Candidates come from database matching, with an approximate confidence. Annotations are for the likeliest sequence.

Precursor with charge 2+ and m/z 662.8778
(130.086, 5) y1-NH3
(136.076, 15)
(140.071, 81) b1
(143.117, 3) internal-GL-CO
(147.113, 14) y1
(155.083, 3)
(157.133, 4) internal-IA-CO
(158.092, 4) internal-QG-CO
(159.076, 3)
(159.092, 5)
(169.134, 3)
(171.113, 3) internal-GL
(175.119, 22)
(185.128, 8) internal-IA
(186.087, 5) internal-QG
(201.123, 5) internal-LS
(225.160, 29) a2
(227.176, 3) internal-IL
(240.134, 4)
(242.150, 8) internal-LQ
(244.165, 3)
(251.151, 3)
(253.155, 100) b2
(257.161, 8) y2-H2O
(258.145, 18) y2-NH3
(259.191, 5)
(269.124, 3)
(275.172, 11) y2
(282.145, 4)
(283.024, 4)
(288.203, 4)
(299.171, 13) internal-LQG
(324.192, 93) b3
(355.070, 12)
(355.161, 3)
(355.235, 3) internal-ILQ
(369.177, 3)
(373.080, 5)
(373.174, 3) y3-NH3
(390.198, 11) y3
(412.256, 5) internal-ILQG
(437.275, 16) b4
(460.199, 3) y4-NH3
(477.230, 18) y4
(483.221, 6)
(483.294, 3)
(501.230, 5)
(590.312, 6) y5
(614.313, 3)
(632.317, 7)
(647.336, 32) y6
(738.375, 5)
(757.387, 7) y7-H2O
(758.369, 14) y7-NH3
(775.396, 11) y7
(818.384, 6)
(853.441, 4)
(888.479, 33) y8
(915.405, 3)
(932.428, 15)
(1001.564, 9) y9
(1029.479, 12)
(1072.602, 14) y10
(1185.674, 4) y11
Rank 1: (+42.01)-PIAILQGLSDQK 99%
PTMs: acetylation on the N-terminus; Elemental formula: C59H101N15O19; Calculated mass: 1323.7398 Da; Error: +0.9 ppm; Share of listed intensity explained: 78%; Backbone bonds with an ion: 11 of 11; Neutral mass: 1323.741 Da; Stretches of unproven order: none

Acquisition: Derived from Homo sapiens. The sample: clinical group: histologically normal; time: fetal; material: heart; extract: SDS-PAGE gel protein fractionation; method: gel fractionation, LTQ Orbitrap Velos; fraction: 03. For digestion, trypsin was used. Dissociation method: HCD.